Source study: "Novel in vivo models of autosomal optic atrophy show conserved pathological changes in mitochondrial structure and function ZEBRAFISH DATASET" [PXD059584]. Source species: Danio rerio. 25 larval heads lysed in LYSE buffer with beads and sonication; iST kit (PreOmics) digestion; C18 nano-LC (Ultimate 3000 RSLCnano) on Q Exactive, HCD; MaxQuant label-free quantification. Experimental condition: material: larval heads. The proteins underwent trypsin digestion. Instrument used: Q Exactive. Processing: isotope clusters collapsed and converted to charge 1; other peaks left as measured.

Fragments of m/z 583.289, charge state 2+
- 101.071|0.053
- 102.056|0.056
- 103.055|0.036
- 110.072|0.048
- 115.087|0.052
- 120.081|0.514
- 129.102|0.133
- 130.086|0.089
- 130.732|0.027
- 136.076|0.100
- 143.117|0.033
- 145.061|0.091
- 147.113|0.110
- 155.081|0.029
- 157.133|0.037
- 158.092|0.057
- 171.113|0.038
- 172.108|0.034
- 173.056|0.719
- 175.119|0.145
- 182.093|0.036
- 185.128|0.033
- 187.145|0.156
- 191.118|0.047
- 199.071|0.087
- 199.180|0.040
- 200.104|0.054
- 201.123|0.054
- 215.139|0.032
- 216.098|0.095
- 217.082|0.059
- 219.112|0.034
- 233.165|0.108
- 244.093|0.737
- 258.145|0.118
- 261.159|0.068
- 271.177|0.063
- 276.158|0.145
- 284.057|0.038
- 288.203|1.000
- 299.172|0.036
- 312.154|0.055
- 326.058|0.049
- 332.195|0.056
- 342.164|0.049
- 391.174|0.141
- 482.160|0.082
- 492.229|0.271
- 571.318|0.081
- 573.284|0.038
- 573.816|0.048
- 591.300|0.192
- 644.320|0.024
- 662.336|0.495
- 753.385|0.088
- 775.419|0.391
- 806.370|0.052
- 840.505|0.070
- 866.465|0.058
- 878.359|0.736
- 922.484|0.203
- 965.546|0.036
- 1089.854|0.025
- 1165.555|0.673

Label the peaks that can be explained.
244.09 -> b3, 173.06 -> b2, 120.08 -> imm(F), 662.34 -> y6, 775.42 -> y7, 492.23 -> y4, 922.48 -> y8, 591.30 -> y5, 276.16 -> y2, 129.10 -> y1-H2O, 258.15 -> y2-H2O, 147.11 -> y1, 233.17 -> internal FL-CO, 216.10 -> a3, 145.06 -> a2, 130.09 -> y1-NH3, 199.07 -> internal TD-H2O, 261.16 -> internal FL, 217.08 -> internal TD, 102.06 -> imm(E), 332.20 -> internal AFL, 201.12 -> internal VT, 191.12 -> internal AF-CO, 171.11 -> internal AV, 573.28 -> y5-H2O, 157.13 -> internal LA-CO, 219.11 -> internal AF, 143.12 -> internal AV-CO, 185.13 -> internal LA, 644.32 -> y6-H2O

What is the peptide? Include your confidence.
DGAFLAVTDEK - 0.99

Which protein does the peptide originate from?
WD repeat domain 1 (wdr1, Q7ZVQ3), residues 500 to 510.

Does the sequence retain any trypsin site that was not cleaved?
No site was missed.

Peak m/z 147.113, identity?
m/z 147.113 is y1: the last residue (K), charge 1+.

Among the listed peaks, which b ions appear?
b2 and b3.